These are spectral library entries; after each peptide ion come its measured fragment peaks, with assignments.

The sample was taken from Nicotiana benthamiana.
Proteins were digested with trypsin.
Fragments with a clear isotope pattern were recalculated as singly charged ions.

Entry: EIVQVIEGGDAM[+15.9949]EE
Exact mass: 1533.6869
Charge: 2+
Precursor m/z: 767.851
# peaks
	1534.770 , 999
	259.092 , 700 y_2-H2O
	569.329 , 577 b_5
	456.318 , 434
	243.134 , 406 b_2
	836.387 , 367
	228.134 , 345 int VQ
	470.261 , 342 b_4
	215.139 , 324 a_2
	424.138 , 288 y_3
	1433.753 , 240
	689.357 , 231
	577.192 , 209
	834.379 , 205
	342.202 , 202 b_3
	136.075 , 196
	724.244 , 184 y_7
	551.317 , 179 b_5-H2O
	101.071 , 176 immonium Q
	277.085 , 174 int M[+15.9949]E
	452.249 , 165 b_4-H2O
	853.291 , 155 y_8
	1516.781 , 149
	175.118 , 148
	682.414 , 146 b_6
	1154.518 , 145
	129.102 , 145
	706.232 , 144 y_7-H2O
	1040.519 , 138 b_10
	241.082 , 138
	559.182 , 135
	120.081 , 135
	102.055 , 133 a_1
	148.061 , 133 y_1
	197.128 , 133
	341.217 , 124 int IVQ
	448.148 , 118
	1111.562 , 110 b_11
	1489.772 , 109
	1015.467 , 108
How sure: very high

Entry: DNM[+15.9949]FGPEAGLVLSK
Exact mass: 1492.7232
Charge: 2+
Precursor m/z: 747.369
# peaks
	970.556 , 999 y_10
	913.535 , 721 y_9
	377.112 , 607 b_3
	1117.625 , 557 y_11
	1492.780 , 237
	230.077 , 222 b_2
	347.229 , 203 y_3
	234.145 , 199 y_2
	1429.735 , 160
	616.403 , 157 y_6
	446.297 , 129 y_4
	687.439 , 126 y_7
	1412.706 , 115
	1148.582 , 105
	359.103 , 92 b_3-H2O
	147.113 , 91 y_1
	360.086 , 86 b_3-NH3
	1019.563 , 85
	624.334 , 83
	267.116 , 77 int M[+15.9949]F-CO
	129.102 , 74 y_1-H2O
	1264.657 , 73 y_12
	479.160 , 72
	219.116 , 70
	1247.644 , 68 y_12-NH3
	295.111 , 67 int M[+15.9949]F
	120.081 , 67 immonium F
	285.119 , 67
	313.114 , 65 b_3-CH4SO
	1200.665 , 63 y_12-CH4SO
	564.176 , 59 b_5-NH3
	500.176 , 59
	567.314 , 56 int PEAGLV
	415.161 , 55
	1427.761 , 53
	581.202 , 52 b_5
	247.111 , 42
	346.180 , 41
	1133.649 , 40
	952.546 , 39 y_10-H2O
How sure: very high

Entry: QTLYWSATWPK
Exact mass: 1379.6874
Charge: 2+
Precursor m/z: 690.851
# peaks
	875.441 , 999 y_7
	136.076 , 965 immonium Y
	244.165 , 936 y_2
	1362.683 , 811
	1038.504 , 690 y_8
	1151.588 , 443 y_9
	159.092 , 395 immonium W
	230.113 , 298 b_2
	212.103 , 287 b_2-H2O
	430.245 , 251 y_3
	325.187 , 220 b_3-H2O
	185.092 , 204
	120.081 , 188
	101.071 , 165 a_1
	602.331 , 164 y_5
	933.446 , 162 b_8-H2O
	147.113 , 157 y_1
	129.102 , 154 y_1-H2O
	343.197 , 151 b_3
	267.149 , 148
	202.118 , 147 a_2
	915.435 , 141
	308.161 , 127
	531.292 , 126 y_4
	675.313 , 124 b_5-NH3
	226.155 , 123 y_2-H2O
	1266.798 , 121
	295.144 , 120
	1344.676 , 119
	428.193 , 117
	140.071 , 116
	489.234 , 110 b_4-NH3
	213.087 , 105 b_2-NH3
	1101.512 , 100
	1252.636 , 99 y_10
	184.108 , 97
	756.383 , 85
	307.177 , 82
	461.239 , 79
	326.170 , 78 b_3-NH3
How sure: very high

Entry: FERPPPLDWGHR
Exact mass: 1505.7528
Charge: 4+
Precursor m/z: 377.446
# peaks
	120.081 , 999 immonium F
	136.076 , 353
	670.304 , 318 y_5
	555.278 , 317 y_4
	414.271 , 264
	369.199 , 217 y_3
	888.476 , 205
	660.328 , 204
	880.442 , 198 y_7
	200.139 , 181
	502.277 , 177 a_4
	159.091 , 174 immonium W
	965.493 , 173
	527.354 , 169
	530.273 , 164 b_4
	175.119 , 154 y_1
	599.330 , 154
	433.219 , 153 b_3
	110.071 , 149 immonium H
	313.658 , 146
	147.113 , 141
	129.102 , 137
	783.389 , 131 y_6
	720.429 , 122
	522.785 , 111
	240.631 , 109
	226.634 , 109
	523.268 , 108
	183.149 , 105
	269.629 , 102 y_4-NH3 2+
	166.965 , 94
	383.204 , 90 int ERP
	294.181 , 76
	805.419 , 75
	269.127 , 73
	482.749 , 71
	977.493 , 65 y_8
	751.413 , 64
	882.534 , 64
	359.145 , 64
How sure: very high